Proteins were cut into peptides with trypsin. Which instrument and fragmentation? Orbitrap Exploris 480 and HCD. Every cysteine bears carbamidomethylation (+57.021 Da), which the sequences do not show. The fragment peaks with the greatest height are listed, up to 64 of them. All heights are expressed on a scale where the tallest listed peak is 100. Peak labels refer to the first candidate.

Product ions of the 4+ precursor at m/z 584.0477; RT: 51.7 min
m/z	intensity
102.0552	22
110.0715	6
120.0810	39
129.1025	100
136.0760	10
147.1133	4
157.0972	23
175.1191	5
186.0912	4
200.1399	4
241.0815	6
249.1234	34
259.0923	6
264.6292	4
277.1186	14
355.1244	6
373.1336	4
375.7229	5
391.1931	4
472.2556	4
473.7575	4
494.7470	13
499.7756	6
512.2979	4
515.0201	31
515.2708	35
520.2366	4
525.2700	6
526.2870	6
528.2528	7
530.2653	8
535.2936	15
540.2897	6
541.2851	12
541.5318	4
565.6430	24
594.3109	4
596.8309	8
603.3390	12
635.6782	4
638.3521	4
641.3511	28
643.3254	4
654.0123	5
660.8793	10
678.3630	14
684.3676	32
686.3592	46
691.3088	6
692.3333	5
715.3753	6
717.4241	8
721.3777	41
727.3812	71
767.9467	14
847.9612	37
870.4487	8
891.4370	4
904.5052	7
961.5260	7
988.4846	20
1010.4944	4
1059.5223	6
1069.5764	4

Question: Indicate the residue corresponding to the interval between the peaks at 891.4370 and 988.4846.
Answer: The spacing comes out at 97.0476. That corresponds to proline (P), residue mass 97.0528.

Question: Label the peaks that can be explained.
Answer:
ion	m/z
y(1)	175.12
y(3)	391.19
y(4)	528.25
y(4)++	264.63
y(5)	691.31
y(7)	891.44
y(8)	988.48
y(8)++	494.75
y(9)	1059.52
y(9)++	530.27
y(10)++	594.31
y(13)+++	472.26
y(14)+++	515.27
y(17)+++	654.01
y(18)+++	686.36
y(18)++++	515.02
b(2)	277.12
a(2)	249.12
immonium E	102.06
immonium H	110.07
immonium F	120.08
immonium Y	136.08

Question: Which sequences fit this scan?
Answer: FEPPRYEAGVKAPSIYHSER (prob. 99%)